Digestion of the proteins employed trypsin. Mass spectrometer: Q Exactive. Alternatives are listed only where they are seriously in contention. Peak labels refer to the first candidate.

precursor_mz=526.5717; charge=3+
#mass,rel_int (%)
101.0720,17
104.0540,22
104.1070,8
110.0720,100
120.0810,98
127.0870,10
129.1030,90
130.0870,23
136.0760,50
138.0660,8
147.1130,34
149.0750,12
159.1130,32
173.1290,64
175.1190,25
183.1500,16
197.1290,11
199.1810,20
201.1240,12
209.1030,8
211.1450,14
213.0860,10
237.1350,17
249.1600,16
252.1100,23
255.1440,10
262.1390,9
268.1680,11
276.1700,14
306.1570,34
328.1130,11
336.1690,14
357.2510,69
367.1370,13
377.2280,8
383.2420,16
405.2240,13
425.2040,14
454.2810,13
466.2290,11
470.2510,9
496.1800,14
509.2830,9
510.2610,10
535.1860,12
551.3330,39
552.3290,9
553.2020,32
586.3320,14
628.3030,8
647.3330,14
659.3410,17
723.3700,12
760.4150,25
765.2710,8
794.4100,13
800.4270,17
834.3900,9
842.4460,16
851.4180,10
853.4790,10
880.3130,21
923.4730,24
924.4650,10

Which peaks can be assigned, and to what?
imm H (110.07), imm F (120.08), y1-H2O (129.10), y1-NH3 (130.09), y1 (147.11), b2 (252.11), y5²⁺ (276.17), internal PAH (306.16), internal PDD (328.11), b3 (367.14), y3 (383.24), internal PAHV (405.22), y4 (454.28), b4 (496.18), b5-H2O (535.19), y5 (551.33), b5 (553.20), b8 (880.31)

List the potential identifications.
HNDEGPDDFPAHVK (99%)

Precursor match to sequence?
Theory gives m/z 526.5708; the error is then +1.7 ppm.

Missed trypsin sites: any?
Missed sites: 0.